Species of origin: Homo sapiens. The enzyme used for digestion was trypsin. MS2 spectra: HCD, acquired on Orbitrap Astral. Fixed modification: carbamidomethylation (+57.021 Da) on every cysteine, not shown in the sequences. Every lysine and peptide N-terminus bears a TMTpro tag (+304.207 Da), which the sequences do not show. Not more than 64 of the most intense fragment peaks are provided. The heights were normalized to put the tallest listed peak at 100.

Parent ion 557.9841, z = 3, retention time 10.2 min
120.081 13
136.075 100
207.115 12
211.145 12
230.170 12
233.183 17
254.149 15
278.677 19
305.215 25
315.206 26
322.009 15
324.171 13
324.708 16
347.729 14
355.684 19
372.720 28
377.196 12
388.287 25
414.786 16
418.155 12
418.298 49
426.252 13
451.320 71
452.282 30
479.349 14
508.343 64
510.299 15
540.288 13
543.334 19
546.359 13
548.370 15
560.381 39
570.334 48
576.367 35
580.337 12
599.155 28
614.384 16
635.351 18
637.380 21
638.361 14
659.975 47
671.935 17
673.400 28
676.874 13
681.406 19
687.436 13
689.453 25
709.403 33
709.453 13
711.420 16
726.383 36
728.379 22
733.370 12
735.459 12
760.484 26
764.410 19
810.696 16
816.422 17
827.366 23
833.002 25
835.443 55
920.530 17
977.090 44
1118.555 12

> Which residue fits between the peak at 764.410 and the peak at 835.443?
They sit 71.033 apart, and that matches alanine (A) (residue mass 71.037).

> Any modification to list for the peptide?
None to report.

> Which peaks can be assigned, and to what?
305.22 is intact tag, 418.30 is b1, 451.32 is y1, 508.34 is y2, 637.38 is y3, 764.41 is b3, 835.44 is b4

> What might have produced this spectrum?
1) LWCALSEGK (99%)

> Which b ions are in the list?
b1, b3 and b4.

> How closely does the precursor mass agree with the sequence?
From the calculated m/z, 557.9843, an error of -0.4 ppm follows.